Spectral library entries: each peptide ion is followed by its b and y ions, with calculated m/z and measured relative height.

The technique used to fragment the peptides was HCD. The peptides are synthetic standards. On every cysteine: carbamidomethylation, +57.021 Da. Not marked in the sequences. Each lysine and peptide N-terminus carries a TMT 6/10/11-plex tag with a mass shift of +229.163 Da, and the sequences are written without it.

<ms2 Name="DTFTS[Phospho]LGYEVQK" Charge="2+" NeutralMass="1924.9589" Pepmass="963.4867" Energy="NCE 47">
<mzs>345.20 376.28 446.24 504.33 593.31 603.40 694.36 732.45 895.51 952.53</mzs>
<intensities>999 529 599 250 290 150 80 50 30 80</intensities>
<ann>"b1" "y1" "b2" "y2" "b3" "y3" "b4" "y4" "y5" "y6"</ann>
</ms2>

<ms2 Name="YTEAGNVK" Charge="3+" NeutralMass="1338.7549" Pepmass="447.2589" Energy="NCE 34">
<mzs>238.18 376.28 475.34 494.28 589.39 623.32 646.41 694.36 717.45 751.38 865.43</mzs>
<intensities>20 999 280 240 90 330 210 50 60 70 30</intensities>
<ann>"y2(2+)" "y1" "y2" "b2" "y3" "b3" "y4" "b4" "y5" "b5" "b6"</ann>
</ms2>

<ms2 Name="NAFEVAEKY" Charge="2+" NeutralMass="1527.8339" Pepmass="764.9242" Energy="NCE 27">
<mzs>344.21 415.25 539.34 562.32 668.38 674.39 691.36 739.42 790.43 838.49 861.47 967.53 990.51 1114.60 1185.64</mzs>
<intensities>410 559 669 509 300 999 979 639 639 589 490 539 549 609 370</intensities>
<ann>"b1" "b2" "y2" "b3" "y3" "b8(2+)" "b4" "y4" "b5" "y5" "b6" "y6" "b7" "y7" "y8"</ann>
</ms2>

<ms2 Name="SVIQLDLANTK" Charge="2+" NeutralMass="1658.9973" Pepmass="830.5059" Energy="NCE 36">
<mzs>317.20 376.28 416.27 477.32 529.35 591.37 657.41 662.40 770.50 775.49 885.52 890.51 998.61 1003.60 1069.65 1131.66 1183.69 1244.74</mzs>
<intensities>500 999 666 250 583 333 583 333 166 500 666 333 250 250 166 250 83 166</intensities>
<ann>"b1" "y1" "b2" "y2" "b3" "y3" "b4" "y4" "b5" "y5" "b6" "y6" "b7" "y7" "b8" "y8" "b9" "y9"</ann>
</ms2>

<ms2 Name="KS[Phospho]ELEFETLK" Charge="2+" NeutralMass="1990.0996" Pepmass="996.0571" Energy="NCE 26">
<mzs>376.28 489.36 587.43 590.41 719.45 866.52 995.56 996.55 1108.65 1237.69</mzs>
<intensities>70 20 40 40 10 30 180 999 20 20</intensities>
<ann>"y1" "y2" "b1" "y3" "y4" "y5" "y6" "b4" "y7" "y8"</ann>
</ms2>

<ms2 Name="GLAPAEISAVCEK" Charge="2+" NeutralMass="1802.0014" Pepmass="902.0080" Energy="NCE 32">
<mzs>287.19 376.28 400.28 471.31 505.32 568.37 639.40 665.35 666.86 702.37 764.42 768.45 835.45 881.53 922.49 968.56 1035.57 1039.60 1138.67 1164.61 1235.65 1298.70 1332.70 1403.74 1427.74 1516.82</mzs>
<intensities>190 270 609 999 120 40 90 350 30 10 170 290 130 170 320 100 170 120 130 80 50 40 589 130 50 20</intensities>
<ann>"b1" "y1" "b2" "b3" "y2" "b4" "b5" "y3" "y10(2+)" "y11(2+)" "y4" "b6" "y5" "b7" "y6" "b8" "y7" "b9" "b10" "y8" "y9" "b11" "y10" "y11" "b12" "y12"</ann>
</ms2>

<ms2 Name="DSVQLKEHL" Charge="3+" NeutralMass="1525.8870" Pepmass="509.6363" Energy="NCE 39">
<mzs>132.10 269.16 345.20 378.23 398.20 432.23 531.30 565.35 629.87 659.36 755.46 772.44 868.55</mzs>
<intensities>20 380 250 60 70 539 639 999 989 490 110 120 40</intensities>
<ann>"y1" "y2" "b1" "y4(2+)" "y3" "b2" "b3" "b6(2+)" "b7(2+)" "b4" "y4" "b5" "y5"</ann>
</ms2>

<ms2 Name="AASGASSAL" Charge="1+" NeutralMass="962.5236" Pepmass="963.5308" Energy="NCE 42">
<mzs>203.14 301.21 372.24 459.28 516.30 587.34 674.37 761.40 832.44</mzs>
<intensities>40 999 579 410 519 360 150 100 60</intensities>
<ann>"y2" "b1" "b2" "b3" "b4" "b5" "b6" "b7" "b8"</ann>
</ms2>

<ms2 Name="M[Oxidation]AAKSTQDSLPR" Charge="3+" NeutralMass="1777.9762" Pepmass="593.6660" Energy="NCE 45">
<mzs>175.12 272.17 377.21 385.26 438.77 448.24 472.29 482.29 532.81 587.31 630.86 654.36 666.38 701.90 715.37 816.42 903.45 1260.71</mzs>
<intensities>350 300 30 80 40 20 999 30 10 60 60 30 170 200 80 70 140 20</intensities>
<ann>"y1" "y2" "b1" "y3" "b4(2+)" "b2" "y4" "b5(2+)" "b6(2+)" "y5" "y9(2+)" "b8(2+)" "y10(2+)" "y11(2+)" "y6" "y7" "y8" "y9"</ann>
</ms2>

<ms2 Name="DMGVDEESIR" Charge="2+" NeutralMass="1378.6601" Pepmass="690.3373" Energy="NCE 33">
<mzs>175.12 288.20 345.20 375.24 476.24 504.28 533.26 632.33 633.32 747.35 748.35 847.42 876.40 904.44 1005.44 1035.48 1092.47 1205.56</mzs>
<intensities>999 110 759 559 180 370 170 280 899 759 240 30 230 120 200 260 170 50</intensities>
<ann>"y1" "y2" "b1" "y3" "b2" "y4" "b3" "b4" "y5" "b5" "y6" "y7" "b6" "y8" "b7" "y9" "b8" "b9"</ann>
</ms2>

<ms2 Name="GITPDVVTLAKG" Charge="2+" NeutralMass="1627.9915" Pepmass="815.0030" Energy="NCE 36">
<mzs>287.19 400.28 433.30 501.32 504.33 617.42 713.40 718.47 777.49 812.47 817.53 911.54 916.60 1012.59 1031.63 1125.67 1128.68 1196.71 1229.73 1342.81</mzs>
<intensities>480 879 420 999 529 240 799 430 300 330 260 230 360 170 40 110 569 120 160 40</intensities>
<ann>"b1" "b2" "y2" "b3" "y3" "y4" "b5" "y5" "b11(2+)" "b6" "y6" "b7" "y7" "b8" "y8" "b9" "y9" "b10" "y10" "y11"</ann>
</ms2>

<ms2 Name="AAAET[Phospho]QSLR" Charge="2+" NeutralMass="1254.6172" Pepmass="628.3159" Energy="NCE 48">
<mzs>175.12 288.20 301.21 372.24 375.24 443.28 503.29 572.32</mzs>
<intensities>999 150 569 689 130 729 160 410</intensities>
<ann>"y1" "y2" "b1" "b2" "y3" "b3" "y4" "b4"</ann>
</ms2>

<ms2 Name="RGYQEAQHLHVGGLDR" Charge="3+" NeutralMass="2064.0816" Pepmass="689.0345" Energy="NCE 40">
<mzs>175.12 377.20 386.27 432.23 460.25 467.75 517.27 531.78 600.31 606.36 616.34 656.85 725.38 734.41 753.40 803.43 863.46 866.48 934.49 1003.54 1062.55 1131.60 1199.61 1312.70</mzs>
<intensities>999 100 80 210 40 120 509 509 460 50 460 270 80 50 769 30 200 320 190 130 539 30 100 80</intensities>
<ann>"y1" "y7(2+)" "b1" "b5(2+)" "y4" "b6(2+)" "y5" "b7(2+)" "b8(2+)" "b3" "y6" "b9(2+)" "b10(2+)" "b4" "y7" "b12(2+)" "b5" "y8" "b6" "y9" "b7" "y10" "b8" "b9"</ann>
</ms2>